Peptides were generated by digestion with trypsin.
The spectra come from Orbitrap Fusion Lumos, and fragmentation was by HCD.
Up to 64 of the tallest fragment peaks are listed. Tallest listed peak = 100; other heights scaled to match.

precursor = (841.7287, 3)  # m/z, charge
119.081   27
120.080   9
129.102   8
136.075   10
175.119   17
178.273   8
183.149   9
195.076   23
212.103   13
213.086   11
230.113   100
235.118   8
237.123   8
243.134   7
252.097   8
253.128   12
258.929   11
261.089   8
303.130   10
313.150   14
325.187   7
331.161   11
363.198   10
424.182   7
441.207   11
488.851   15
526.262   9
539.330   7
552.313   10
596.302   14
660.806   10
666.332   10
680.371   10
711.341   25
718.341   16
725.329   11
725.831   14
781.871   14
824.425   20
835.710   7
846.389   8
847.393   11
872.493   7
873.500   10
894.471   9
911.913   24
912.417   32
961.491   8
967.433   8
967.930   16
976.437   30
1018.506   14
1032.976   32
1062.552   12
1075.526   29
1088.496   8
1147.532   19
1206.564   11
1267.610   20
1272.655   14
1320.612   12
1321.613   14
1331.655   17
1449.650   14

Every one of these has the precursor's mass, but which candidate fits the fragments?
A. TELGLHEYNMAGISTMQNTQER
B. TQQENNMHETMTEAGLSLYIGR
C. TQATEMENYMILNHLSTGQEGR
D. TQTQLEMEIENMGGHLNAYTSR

Option D, TQTQLEMEIENMGGHLNAYTSR.

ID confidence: confident
Labelled peaks: immonium Y (136.075), y1 (175.119), b2-H2O (212.103), b2-NH3 (213.086), b2 (230.113), LE internal (243.134), EM internal (261.089), b3-H2O (313.150), b3 (331.161), y3 (363.198), b4-H2O (441.207), y4 (526.262), y12^2+ (660.806), y6 (711.341), y13^2+ (725.329), y13^2+ 13C (725.831), y14^2+ (781.871), y7 (824.425), y15^2+ (846.389), y16^2+ (911.913), y16^2+ 13C (912.417), y8 (961.491), y17-H2O^2+ (967.433), y17-NH3^2+ (967.930), y17^2+ (976.437), y9 (1018.506), y18^2+ (1032.976), y10 (1075.526), y19-NH3^2+ (1088.496), y20^2+ (1147.532), y11 (1206.564), y12 (1320.612), y12 13C (1321.613), y13 (1449.650)